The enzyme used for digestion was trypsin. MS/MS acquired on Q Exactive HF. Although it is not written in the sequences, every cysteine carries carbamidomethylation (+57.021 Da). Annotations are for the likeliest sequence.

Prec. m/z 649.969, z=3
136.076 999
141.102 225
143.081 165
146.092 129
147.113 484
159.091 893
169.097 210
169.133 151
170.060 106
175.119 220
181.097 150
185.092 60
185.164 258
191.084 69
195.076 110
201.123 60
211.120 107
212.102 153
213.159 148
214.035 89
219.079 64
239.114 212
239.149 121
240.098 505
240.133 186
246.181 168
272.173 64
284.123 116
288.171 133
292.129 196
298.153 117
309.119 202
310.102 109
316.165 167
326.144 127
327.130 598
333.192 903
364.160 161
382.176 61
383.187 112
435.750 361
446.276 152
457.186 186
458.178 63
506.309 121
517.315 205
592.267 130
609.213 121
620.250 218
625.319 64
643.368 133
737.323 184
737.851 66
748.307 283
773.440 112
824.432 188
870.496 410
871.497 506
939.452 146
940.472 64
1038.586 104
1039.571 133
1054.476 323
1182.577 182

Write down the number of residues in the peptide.
16 residues.

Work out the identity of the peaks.
147.113 = y1, 333.192 = y2, 446.276 = y3, 517.315 = y4, 824.432 = y7, 939.452 = y8, 1054.476 = y9, 1182.577 = y10, 239.114 = b2-H2O, 240.098 = b2-NH3, 326.144 = b3-H2O, 327.130 = b3-NH3, 457.186 = b4-H2O, 620.250 = b5-H2O, 748.307 = b6-H2O, 316.165 = a3, 191.084 = int SM-CO, 219.079 = int SM, 292.129 = int YQ, 136.076 = Imm-Y, 159.091 = Imm-W

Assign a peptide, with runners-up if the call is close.
1) QQSMYQKDDGSYAIWK [firm]

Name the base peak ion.
The ion observed at m/z 136.076 is Imm-Y. It represents the immonium ion of tyrosine.